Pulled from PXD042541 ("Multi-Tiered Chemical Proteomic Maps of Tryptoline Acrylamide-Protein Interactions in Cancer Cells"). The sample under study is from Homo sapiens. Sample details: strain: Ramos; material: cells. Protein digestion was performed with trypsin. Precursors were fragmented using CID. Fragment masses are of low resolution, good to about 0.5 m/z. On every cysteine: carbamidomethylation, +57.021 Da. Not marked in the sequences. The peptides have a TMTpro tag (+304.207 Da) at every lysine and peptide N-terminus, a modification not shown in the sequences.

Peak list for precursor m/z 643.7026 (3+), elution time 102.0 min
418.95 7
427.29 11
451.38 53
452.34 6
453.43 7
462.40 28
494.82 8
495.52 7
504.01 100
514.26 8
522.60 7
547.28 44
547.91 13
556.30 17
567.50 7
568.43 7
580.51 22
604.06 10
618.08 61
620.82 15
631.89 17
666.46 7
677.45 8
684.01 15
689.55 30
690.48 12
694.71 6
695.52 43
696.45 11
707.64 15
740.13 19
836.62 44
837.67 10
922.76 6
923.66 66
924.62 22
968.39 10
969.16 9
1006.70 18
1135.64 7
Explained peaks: {"451.38": "y(1) +K", "580.51": "y(2) +E", "695.52": "y(3) +D", "1006.70": "y(6) +PDV", "504.01": "y(6)++", "547.28": "y(7)++ +S", "620.82": "y(8)++ +F", "689.55": "b(4)", "836.62": "b(5) +F", "418.95": "b(5)++", "923.66": "b(6) +S", "462.40": "b(6)++", "1135.64": "b(8) +PD", "568.43": "b(8)++", "618.08": "b(9)++ +V", "740.13": "b(11)++ +DE", "494.82": "y(6)-H2O++", "453.43": "b(6)-H2O++", "666.46": "b(10)-H2O++", "677.45": "y(9)++ or y(3)-H2O", "452.34": "y(1) isotope", "690.48": "b(4) isotope", "696.45": "y(3) isotope", "837.67": "b(5) isotope", "924.62": "b(6) isotope"}
Best candidate: TGLLFSPDVDEK (very strong)
Monoisotopic mass: 1928.0752 Da; Precursor error: +5.6 ppm; Backbone bonds with an ion: 7 of 11; Protein match: Rho GTPase-activating protein 11A (ARHGAP11A, Q6P4F7); Position in protein: 479-490; Order not fixed by the main ion series: T1-L4, P7-D8